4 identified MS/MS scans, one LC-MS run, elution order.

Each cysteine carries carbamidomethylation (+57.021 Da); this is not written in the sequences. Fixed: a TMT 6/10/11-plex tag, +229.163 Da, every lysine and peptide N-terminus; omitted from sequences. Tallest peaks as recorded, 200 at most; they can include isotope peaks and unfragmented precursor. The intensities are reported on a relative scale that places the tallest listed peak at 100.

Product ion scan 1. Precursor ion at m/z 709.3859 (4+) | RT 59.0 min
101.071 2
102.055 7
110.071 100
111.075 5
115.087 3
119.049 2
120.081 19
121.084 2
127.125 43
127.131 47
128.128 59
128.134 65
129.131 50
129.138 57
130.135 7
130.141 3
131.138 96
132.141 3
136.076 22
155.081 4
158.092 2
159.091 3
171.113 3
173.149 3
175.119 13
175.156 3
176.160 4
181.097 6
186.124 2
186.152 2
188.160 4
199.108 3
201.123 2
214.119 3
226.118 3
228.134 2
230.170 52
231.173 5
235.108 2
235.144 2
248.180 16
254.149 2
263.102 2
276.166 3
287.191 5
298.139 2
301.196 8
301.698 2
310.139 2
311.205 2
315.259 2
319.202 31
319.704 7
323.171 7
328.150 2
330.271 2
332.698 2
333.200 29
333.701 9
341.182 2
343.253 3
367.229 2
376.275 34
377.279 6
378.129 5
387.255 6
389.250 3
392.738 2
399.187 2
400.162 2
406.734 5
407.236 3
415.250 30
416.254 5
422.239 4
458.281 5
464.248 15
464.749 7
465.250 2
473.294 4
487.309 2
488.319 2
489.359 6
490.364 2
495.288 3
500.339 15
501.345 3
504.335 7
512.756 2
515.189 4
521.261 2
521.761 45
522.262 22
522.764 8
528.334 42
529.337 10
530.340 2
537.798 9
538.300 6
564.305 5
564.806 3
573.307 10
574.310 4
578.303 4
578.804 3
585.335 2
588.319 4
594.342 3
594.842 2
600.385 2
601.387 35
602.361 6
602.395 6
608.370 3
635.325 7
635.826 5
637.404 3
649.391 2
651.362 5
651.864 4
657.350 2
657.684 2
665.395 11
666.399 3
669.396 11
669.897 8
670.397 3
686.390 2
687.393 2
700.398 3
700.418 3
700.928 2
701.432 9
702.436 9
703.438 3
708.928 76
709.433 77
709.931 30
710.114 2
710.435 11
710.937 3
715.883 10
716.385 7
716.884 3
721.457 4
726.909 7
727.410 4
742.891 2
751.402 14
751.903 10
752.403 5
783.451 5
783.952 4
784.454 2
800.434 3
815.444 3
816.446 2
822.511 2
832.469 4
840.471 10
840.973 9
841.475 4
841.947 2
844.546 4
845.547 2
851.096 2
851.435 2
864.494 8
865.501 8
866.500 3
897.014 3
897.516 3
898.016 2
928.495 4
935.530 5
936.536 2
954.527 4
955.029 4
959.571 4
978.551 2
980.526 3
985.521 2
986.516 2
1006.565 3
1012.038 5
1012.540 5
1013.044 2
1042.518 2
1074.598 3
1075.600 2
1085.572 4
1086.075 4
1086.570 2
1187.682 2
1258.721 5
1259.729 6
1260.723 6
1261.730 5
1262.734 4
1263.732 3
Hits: {"GQIHFDDINIDKDYTPQK": "99%"}
Calculated mass: 2833.5219 Da; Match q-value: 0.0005; Organism: Oreochromis niloticus
Annotated peaks: immonium H at 110.071; tag reporter at 131.138; tag reporter at 128.134; tag reporter at 128.128; tag reporter at 129.138; cleaved tag at 230.170; tag reporter at 129.131; tag reporter at 127.131; b7++ at 521.761; tag reporter at 127.125; b3 at 528.334; y3 at 601.387; y1 at 376.275; b2 at 415.250; b4++ at 333.200; b7++ 13C at 522.262; immonium Y at 136.076; immonium F at 120.081; a3 at 500.339; b6++ at 464.248; y7++ at 669.396; b4 at 665.395; y10++ at 840.471; b3 13C at 529.337; b4++ 13C at 333.701; y10++ 13C at 840.973; y5 at 865.501; y3++ at 301.196; b7++ 13C2 at 522.764; y7++ 13C at 669.897; y8++ at 726.909; b6++ 13C at 464.749; tag reporter at 130.135; y2 at 504.335; b9++ at 635.325; int TP-H2O at 181.097; a2 at 387.255; y3 13C at 602.395; y1 13C at 377.279; b5++ at 406.734; b2 13C at 416.254; b9++ 13C at 635.826; cleaved tag 13C at 231.173; y9++ at 783.451; int FDD at 378.129; b1 at 287.191; y13++ 13C at 1012.540; y13++ at 1012.038; immonium H 13C at 111.075; y8++ 13C at 727.410; y14++ at 1085.572; b8++ at 578.303; y10++ 13C2 at 841.475; int DK at 473.294; y12++ at 954.527; int DKD at 588.319; y12++ 13C at 955.029; y14++ 13C at 1086.075; y9++ 13C at 783.952; int HFDD at 515.189; y11++ at 897.014; a3 13C at 501.345; tag reporter 13C at 132.141; y5 13C at 866.500; y6 at 980.526; int TP-CO at 171.113; tag reporter at 130.141; b4 13C at 666.399; int NIDK at 700.418; int TP at 199.108; b5++ 13C at 407.236; y7++ 13C2 at 670.397; b8++ 13C at 578.804; int PQ at 226.118; y11++ 13C at 897.516; b7 at 1042.518; int FD-CO at 235.108; immonium Q at 101.071; int IN at 228.134; b6++ 13C2 at 465.250; b13++ at 985.521; y9++ 13C2 at 784.454; b7-H2O++ at 512.756; y11++ 13C2 at 898.016; b13+++ 13C at 657.684; y3++ 13C at 301.698; y2-NH3 at 487.309; int FD at 263.102; int HFD at 400.162; y13++ 13C2 at 1013.044; y14++ 13C2 at 1086.570; b13+++ at 657.350; b3 13C2 at 530.340; immonium F 13C at 121.084

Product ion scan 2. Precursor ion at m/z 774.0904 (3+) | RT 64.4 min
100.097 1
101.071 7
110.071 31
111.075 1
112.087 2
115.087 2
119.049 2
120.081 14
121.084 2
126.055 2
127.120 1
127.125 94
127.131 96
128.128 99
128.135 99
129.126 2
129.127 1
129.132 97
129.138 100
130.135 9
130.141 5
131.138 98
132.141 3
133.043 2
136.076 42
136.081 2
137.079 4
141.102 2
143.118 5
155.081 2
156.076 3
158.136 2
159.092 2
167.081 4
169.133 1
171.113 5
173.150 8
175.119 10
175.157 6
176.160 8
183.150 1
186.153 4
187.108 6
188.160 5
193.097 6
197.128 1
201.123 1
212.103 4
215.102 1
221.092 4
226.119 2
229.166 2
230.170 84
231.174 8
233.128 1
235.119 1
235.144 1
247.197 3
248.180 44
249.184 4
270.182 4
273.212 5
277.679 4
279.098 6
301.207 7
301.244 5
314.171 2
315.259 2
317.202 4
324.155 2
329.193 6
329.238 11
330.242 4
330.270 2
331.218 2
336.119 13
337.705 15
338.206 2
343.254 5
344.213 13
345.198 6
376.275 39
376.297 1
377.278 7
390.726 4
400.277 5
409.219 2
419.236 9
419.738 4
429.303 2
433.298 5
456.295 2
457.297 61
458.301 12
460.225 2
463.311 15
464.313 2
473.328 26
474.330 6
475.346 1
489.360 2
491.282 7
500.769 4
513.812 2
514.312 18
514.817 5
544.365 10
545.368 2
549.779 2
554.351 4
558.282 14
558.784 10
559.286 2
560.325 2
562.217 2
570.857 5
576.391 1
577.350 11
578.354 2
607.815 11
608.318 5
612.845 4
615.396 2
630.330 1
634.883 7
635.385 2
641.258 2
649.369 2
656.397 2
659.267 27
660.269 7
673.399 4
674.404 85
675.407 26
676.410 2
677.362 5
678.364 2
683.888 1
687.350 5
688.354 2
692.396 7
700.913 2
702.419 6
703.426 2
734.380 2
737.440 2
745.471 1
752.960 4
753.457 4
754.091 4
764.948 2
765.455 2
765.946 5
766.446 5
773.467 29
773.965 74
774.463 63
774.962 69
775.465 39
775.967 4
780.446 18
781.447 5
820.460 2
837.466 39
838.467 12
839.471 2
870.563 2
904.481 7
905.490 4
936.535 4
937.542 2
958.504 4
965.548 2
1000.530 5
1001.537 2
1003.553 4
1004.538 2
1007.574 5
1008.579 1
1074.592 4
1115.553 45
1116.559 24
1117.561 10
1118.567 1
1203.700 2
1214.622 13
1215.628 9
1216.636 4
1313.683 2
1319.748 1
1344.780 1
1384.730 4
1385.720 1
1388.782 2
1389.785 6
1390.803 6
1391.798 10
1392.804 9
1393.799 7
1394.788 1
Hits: {"VQPPEGYDVVAVYPNSK": "99%"}
Calculated mass: 2319.2516 Da; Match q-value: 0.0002; Organism: Oreochromis niloticus
Annotated peaks: tag reporter at 129.138; tag reporter at 128.128; tag reporter at 128.135; tag reporter at 131.138; tag reporter at 129.132; tag reporter at 127.131; tag reporter at 127.125; y4 at 674.404; cleaved tag at 230.170; b2 at 457.297; b8 at 1115.553; immonium Y at 136.076; y1 at 376.275; b6 at 837.466; int PPEGYD at 659.267; y4 13C at 675.407; b8 13C at 1116.559; b5 at 780.446; y2 at 463.311; y4++ at 337.705; b9 at 1214.622; int GYD at 336.119; b6 13C at 838.467; b2 13C at 458.301; b1 at 329.238; y3 at 577.350; b8 13C2 at 1117.561; y5++ at 419.236; b9 13C at 1215.628; tag reporter at 130.135; cleaved tag 13C at 231.174; y1 13C at 377.278; int PPEGYD 13C at 660.269; immonium Q at 101.071; int DV-CO at 187.108; y4-NH3++ at 329.193; int GY-CO at 193.097; int YD at 279.098; tag reporter at 130.141; int VA-CO at 143.118; a1 at 301.244; b7 at 1000.530; b5 13C at 781.447; y7 at 1007.574; int VA at 171.113; y5++ 13C at 419.738; y6 at 936.535; int GY at 221.092; b11 at 1384.730; int PN at 212.103; immonium Y 13C at 137.079; b9 13C2 at 1216.636; b1 13C at 330.242; b3 at 554.351; int VVA at 270.182; tag reporter 13C at 132.141; a2 at 429.303; y4 13C2 at 676.410; y3-NH3 at 560.325; b10 at 1313.683; b6 13C2 at 839.471; b7 13C at 1001.537; int PEGYD at 562.217; int QP at 226.119; y3 13C at 578.354; int PPE at 324.155; y2 13C at 464.313; tag reporter at 129.126; int DVV at 314.171; y6 13C at 937.542; y4-H2O at 656.397; y4++ 13C at 338.206; tag reporter at 127.120; b8 13C3 at 1118.567; tag reporter at 129.127; int DV at 215.102; y7 13C at 1008.579

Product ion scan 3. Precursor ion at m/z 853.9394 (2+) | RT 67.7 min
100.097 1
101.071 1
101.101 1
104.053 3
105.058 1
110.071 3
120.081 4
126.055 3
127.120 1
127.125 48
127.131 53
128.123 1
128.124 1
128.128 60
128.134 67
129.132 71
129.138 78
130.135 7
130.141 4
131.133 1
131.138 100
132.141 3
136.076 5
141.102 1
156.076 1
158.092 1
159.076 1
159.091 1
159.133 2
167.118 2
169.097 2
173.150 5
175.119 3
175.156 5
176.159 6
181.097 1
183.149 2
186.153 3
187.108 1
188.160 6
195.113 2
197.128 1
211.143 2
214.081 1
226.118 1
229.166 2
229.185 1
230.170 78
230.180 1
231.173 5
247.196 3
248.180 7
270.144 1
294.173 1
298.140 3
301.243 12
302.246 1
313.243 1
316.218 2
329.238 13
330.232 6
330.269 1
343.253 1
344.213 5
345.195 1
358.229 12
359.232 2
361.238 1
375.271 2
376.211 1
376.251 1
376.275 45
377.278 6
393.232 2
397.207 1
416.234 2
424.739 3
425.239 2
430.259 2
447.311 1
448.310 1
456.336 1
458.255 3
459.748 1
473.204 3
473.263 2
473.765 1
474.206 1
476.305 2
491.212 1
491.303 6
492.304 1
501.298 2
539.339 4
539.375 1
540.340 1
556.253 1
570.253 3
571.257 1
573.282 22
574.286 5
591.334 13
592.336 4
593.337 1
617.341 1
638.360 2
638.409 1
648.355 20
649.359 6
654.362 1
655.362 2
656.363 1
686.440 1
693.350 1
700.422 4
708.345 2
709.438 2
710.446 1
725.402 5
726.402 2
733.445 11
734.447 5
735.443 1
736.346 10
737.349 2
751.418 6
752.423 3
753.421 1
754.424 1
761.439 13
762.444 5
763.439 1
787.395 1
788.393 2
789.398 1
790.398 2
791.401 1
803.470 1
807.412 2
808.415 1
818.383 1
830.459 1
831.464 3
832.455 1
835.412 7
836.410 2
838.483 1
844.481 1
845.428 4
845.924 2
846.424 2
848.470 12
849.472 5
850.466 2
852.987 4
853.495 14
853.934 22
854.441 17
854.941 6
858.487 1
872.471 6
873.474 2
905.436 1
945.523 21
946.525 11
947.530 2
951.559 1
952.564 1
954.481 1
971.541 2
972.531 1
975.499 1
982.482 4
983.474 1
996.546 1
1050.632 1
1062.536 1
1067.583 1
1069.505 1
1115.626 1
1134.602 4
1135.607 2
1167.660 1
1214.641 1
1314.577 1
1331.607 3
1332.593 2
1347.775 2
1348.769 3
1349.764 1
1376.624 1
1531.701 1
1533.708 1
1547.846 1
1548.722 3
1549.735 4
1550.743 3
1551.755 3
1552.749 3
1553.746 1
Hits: {"NNDYVFSFDK": "99%"}
Calculated mass: 1705.8717 Da; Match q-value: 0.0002; Organism: Oreochromis niloticus
Annotated peaks: tag reporter at 131.138; tag reporter at 129.138; cleaved tag at 230.170; tag reporter at 129.132; tag reporter at 128.134; tag reporter at 128.128; tag reporter at 127.131; tag reporter at 127.125; y1 at 376.275; b3 at 573.282; b4 at 736.346; tag reporter at 130.135; b5 at 835.412; y1 13C at 377.278; y5 at 872.471; y2 at 491.303; immonium Y at 136.076; y4 at 725.402; cleaved tag 13C at 231.173; b1 at 344.213; b3 13C at 574.286; immonium F at 120.081; b6 at 982.482; y7 at 1134.602; tag reporter at 130.141; parent-NH3++ at 845.428; b9 at 1331.607; tag reporter 13C at 132.141; b2 at 458.255; y7 13C at 1135.607; b4 13C at 737.349; a1 at 316.218; y5 13C at 873.474; y6 at 971.541; y4 13C at 726.402; a2 at 430.259; parent-NH3++ 13C at 845.924; b5 13C at 836.410; parent-NH3++ 13C2 at 846.424; b3-NH3 at 556.253; y2 13C at 492.304; b9-NH3 at 1314.577; tag reporter at 128.124; tag reporter at 131.133; a6 at 954.481; b5-NH3 at 818.383; b7 at 1069.505; tag reporter at 127.120; tag reporter at 128.123
Likely also present: VFDGIPPPYDK (2+, m/z 853.48): b2 at 476.305; b3 at 591.334; b4 at 648.355; y3 at 654.362; y4 at 751.418; b5 at 761.439; y5 at 848.470; b6 at 858.487; y6 at 945.523; y8 at 1115.626

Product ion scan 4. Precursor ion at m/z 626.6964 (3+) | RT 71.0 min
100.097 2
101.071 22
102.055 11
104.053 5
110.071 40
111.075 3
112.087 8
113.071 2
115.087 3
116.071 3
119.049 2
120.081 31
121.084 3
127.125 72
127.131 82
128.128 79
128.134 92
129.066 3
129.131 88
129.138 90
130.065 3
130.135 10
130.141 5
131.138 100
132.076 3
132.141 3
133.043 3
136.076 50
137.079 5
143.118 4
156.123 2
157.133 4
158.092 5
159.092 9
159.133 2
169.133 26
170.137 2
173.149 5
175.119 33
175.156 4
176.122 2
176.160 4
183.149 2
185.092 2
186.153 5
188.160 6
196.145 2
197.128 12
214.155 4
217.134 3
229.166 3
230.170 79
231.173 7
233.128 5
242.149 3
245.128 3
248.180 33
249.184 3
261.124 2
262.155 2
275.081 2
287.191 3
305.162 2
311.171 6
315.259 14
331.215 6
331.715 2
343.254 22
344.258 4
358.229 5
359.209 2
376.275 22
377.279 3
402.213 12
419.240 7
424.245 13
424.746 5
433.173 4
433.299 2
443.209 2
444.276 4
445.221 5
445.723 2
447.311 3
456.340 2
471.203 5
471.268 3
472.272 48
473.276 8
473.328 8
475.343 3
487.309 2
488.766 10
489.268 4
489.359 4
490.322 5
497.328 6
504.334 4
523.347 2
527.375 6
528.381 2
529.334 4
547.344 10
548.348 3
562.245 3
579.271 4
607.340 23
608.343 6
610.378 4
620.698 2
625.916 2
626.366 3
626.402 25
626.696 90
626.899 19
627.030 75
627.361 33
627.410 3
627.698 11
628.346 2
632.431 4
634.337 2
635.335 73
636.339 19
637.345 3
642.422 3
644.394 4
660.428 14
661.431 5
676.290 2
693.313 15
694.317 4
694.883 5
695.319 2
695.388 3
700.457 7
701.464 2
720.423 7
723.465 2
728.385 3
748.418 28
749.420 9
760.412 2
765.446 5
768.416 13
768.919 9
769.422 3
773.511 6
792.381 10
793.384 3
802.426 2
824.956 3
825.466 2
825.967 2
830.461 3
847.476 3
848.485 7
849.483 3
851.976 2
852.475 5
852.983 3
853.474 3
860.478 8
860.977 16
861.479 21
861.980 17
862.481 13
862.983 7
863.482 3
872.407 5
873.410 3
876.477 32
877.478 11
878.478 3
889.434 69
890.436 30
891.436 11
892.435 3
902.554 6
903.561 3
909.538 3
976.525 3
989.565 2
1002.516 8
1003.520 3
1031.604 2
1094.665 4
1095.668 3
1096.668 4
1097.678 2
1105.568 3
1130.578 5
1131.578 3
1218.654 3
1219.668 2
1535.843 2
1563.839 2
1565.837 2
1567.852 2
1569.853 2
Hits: {"IFGLLEEGEKER": "99%"}
Calculated mass: 1877.0664 Da; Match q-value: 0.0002; Organism: Oreochromis niloticus
Annotated peaks: tag reporter at 131.138; tag reporter at 128.134; tag reporter at 129.138; parent+++ at 626.696; tag reporter at 129.131; tag reporter at 127.131; tag reporter at 128.128; cleaved tag at 230.170; parent+++ 13C at 627.030; tag reporter at 127.125; y1 at 175.119; parent+++ 13C2 at 627.361; immonium F at 120.081; b1 at 343.254; a1 at 315.259; b4 at 660.428; y5++ at 424.245; y11++ at 768.416; parent+++ 13C3 at 627.698; immonium E at 102.055; b3 at 547.344; tag reporter at 130.135; y6++ at 488.766; y11++ 13C at 768.919; immonium R-NH3 at 112.087; cleaved tag 13C at 231.173; b5 at 773.511; b6 at 902.554; y3++ at 331.215; b2 at 490.322; y1-NH3 at 158.092; b4 13C at 661.431; y10++ at 694.883; tag reporter at 130.141; y5++ 13C at 424.746; y3-NH3 at 644.394; a4 at 632.431; y6++ 13C at 489.268; b1 13C at 344.258; b3-H2O at 529.334; tag reporter 13C at 132.141; y7 at 1105.568; y8 at 1218.654; y11++ 13C2 at 769.422; immonium F 13C at 121.084; b3 13C at 548.348; y6 at 976.525; b6 13C at 903.561; y5-NH3 at 830.461; y5 at 847.476; y10++ 13C at 695.388; b4-H2O at 642.422; b7 at 1031.604; y8 13C at 1219.668; parent-H2O+++ at 620.698; y3++ 13C at 331.715; y1 13C at 176.122

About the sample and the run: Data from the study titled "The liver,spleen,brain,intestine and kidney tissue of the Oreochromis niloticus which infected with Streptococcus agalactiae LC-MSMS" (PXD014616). The sample analysed here came from Oreochromis niloticus niloticus. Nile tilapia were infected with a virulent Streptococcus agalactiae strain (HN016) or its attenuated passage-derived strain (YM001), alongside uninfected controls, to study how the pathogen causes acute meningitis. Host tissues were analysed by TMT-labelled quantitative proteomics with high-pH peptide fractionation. The peptides result from digestion with trypsin. The instrument was Q Exactive, and the fragmentation method was HCD.